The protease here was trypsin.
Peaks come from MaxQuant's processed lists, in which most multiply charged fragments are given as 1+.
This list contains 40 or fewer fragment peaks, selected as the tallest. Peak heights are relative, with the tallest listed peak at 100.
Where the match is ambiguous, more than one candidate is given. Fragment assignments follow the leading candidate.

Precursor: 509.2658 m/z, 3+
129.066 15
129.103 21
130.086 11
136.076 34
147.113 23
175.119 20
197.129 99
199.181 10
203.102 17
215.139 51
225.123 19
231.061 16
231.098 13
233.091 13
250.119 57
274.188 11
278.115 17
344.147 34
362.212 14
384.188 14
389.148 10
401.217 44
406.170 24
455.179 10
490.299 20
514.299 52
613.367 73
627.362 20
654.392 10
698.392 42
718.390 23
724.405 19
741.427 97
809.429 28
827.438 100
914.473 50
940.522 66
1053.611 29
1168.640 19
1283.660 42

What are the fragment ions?
147.11 -> y1+ +K; 490.30 -> y4+ +SQK; 627.36 -> y5+ +H; 698.39 -> y6+ +A; 827.44 -> y7+ +E; 940.52 -> y8+ +I; 1053.61 -> y9+ +L; 1168.64 -> y10+ +D; 1283.66 -> y11+ +D; 129.10 -> y1-H2O+; 130.09 -> y1-NH3+; 809.43 -> y7-H2O+; 225.12 -> b2-H2O+; 455.18 -> b4-H2O+; 215.14 -> a2+; 344.15 -> int. IDD

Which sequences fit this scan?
{"EIDDLIEAHSQKK": 0.99}

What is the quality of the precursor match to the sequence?
By calculation the m/z is 509.2667, which means an error of -1.8 ppm.

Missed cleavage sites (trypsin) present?
Cleavage was missed after K12, for a total of 1.

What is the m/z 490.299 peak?
The ion at m/z 490.299 is y4+, corresponding to the last 4 residues (SQKK), charge 1+.

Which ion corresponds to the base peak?
m/z 827.438 represents y7+, namely the last 7 residues (EAHSQKK), charge 1+.